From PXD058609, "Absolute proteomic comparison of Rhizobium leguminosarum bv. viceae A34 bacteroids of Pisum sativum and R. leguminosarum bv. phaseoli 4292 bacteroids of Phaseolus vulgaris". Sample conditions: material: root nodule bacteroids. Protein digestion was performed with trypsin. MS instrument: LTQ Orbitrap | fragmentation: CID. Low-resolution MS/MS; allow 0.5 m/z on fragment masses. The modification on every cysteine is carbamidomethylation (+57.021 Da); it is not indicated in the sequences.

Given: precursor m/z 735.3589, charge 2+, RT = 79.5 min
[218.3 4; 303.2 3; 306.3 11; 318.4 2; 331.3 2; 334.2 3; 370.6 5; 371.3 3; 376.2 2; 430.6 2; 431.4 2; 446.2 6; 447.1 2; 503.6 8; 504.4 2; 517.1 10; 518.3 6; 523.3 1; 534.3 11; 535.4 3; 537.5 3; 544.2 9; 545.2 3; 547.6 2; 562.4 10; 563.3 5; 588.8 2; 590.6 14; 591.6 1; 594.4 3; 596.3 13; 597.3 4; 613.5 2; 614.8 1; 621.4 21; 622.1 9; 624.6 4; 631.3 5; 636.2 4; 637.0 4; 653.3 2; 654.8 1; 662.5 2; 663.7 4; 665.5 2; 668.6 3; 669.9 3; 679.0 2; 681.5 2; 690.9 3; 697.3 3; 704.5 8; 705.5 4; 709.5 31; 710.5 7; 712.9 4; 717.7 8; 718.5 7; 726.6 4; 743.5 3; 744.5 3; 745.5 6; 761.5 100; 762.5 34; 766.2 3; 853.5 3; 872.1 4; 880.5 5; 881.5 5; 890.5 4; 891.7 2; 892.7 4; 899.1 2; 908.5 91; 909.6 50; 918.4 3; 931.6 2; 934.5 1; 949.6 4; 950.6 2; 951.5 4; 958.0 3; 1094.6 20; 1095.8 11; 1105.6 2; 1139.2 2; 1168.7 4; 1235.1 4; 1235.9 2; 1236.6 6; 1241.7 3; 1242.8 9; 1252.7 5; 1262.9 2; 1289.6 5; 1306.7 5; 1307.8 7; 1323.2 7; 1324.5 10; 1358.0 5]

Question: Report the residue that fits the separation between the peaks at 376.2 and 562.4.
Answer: They sit 186.2 apart, and that matches tryptophan (W) (residue mass 186.1).

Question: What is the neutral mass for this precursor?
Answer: 1468.703 Da, from (m/z − 1.00728) × 2.

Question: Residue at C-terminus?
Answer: Lysine, symbol K.

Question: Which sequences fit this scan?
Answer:
  IDFWFGNSGDIAK [very strong]

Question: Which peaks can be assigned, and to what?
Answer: y2 = 218.3; y3 = 331.3; b3 = 376.2; y5 = 503.6; y5 13C = 504.4; a4 = 534.3; b4-H2O = 544.2; b4-H2O 13C = 545.2; b4 = 562.4; y6 = 590.6; y6 13C = 591.6; y11²⁺ = 621.4; y7 = 704.5; y7 13C = 705.5; b5 = 709.5; b5 13C = 710.5; y8-H2O = 743.5; y8 = 761.5; y8 13C = 762.5; b7 = 880.5; y9-H2O = 890.5; y9 = 908.5; y9 13C = 909.6; b8-H2O = 949.6; y10 = 1094.6; y10 13C = 1095.8; y11 = 1241.7; b11 = 1252.7; b12-NH3 = 1306.7

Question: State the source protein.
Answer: sn-glycerol-3-phosphate-binding periplasmic protein UgpB (E0H31_32575, A0A8G2IT04, Rhizobium leguminosarum), residues 30 to 42; it is shared, with other genes numbering 1.

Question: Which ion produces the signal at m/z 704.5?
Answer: You are looking at y7 at m/z 704.5, which corresponds to the last 7 residues (NSGDIAK), charge 1+.

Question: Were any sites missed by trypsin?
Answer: No site was missed.

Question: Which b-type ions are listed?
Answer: b3, b4, b5, b7 and b11.